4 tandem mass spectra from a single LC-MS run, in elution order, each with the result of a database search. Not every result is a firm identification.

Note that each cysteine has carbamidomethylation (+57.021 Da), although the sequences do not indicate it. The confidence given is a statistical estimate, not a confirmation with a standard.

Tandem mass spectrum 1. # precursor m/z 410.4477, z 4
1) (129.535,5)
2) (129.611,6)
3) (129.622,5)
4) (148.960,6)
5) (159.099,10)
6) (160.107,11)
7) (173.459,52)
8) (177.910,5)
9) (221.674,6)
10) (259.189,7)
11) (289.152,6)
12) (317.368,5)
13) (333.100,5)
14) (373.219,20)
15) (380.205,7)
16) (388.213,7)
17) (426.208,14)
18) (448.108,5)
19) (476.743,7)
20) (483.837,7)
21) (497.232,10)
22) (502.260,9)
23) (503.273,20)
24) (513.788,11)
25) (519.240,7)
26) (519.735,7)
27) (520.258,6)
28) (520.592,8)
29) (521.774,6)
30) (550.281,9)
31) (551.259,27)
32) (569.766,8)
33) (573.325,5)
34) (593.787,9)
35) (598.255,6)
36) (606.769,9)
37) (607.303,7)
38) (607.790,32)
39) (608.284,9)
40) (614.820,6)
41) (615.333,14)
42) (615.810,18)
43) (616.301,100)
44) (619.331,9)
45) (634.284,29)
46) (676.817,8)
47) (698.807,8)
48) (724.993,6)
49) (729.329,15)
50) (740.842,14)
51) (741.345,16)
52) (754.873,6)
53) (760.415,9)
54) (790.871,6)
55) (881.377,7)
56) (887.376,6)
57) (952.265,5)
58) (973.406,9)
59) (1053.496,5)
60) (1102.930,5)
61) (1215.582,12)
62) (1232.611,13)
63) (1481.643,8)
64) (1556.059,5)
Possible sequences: unidentified

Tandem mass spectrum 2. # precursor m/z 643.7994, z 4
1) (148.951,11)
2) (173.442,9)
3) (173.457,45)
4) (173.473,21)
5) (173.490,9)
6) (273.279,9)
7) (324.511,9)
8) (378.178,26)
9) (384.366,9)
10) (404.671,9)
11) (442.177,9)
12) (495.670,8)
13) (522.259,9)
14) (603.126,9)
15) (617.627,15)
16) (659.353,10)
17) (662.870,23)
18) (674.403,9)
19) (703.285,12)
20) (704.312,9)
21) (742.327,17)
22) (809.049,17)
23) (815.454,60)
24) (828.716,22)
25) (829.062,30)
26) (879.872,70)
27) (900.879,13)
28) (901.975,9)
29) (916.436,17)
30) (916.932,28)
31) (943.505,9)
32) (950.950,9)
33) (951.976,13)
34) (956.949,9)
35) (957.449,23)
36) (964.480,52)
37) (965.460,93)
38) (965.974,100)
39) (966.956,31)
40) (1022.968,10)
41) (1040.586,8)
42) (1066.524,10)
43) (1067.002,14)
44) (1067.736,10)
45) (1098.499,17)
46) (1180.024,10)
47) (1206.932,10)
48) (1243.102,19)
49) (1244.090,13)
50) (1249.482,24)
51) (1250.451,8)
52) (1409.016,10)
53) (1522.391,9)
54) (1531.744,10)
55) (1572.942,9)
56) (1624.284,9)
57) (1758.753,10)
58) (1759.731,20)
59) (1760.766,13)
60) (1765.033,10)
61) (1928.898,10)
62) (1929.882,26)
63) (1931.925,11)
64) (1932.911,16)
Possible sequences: unassigned

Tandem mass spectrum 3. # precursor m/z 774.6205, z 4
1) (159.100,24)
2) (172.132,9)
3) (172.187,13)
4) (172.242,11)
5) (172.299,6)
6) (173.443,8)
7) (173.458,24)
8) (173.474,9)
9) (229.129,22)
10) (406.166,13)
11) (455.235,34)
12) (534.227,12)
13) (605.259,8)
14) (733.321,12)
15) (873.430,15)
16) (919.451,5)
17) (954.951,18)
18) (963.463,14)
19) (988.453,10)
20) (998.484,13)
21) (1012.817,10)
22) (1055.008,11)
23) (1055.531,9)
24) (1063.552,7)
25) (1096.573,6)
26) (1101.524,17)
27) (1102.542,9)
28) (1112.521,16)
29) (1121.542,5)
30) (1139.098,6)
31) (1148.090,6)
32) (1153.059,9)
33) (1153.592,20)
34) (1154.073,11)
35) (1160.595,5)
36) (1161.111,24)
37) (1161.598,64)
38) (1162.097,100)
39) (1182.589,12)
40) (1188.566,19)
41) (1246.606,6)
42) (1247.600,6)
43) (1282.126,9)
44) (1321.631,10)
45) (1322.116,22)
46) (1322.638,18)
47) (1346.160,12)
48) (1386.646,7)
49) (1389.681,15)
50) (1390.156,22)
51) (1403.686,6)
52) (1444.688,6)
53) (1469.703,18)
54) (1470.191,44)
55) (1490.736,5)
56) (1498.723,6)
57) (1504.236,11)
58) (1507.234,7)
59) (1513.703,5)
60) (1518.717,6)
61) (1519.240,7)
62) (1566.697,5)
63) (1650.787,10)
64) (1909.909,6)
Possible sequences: no reliable match

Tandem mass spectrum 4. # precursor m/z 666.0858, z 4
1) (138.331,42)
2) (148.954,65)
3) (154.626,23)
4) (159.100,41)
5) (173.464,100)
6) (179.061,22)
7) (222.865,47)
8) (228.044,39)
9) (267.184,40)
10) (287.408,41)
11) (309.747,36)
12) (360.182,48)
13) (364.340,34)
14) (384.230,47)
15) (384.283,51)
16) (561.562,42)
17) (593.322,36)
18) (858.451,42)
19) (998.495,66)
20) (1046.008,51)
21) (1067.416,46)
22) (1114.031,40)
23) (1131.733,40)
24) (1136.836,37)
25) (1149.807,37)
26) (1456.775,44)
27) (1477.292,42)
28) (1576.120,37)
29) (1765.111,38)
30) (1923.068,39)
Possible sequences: no reliable match

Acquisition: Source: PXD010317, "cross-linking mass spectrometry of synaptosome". The analysed material came from Mus musculus. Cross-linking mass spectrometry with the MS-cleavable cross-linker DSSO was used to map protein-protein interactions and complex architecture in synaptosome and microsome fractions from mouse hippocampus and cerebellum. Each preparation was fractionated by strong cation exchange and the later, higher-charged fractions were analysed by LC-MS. Sample details: run type: fraction series; strain: C57BL/6; material: hippocampus; extract: synaptosome fraction; treatment: DSSO cross-linking; fraction: SCX fraction 18. Enzyme used for proteolysis: trypsin. MS instrument: LTQ Orbitrap Elite | fragmentation: ETD.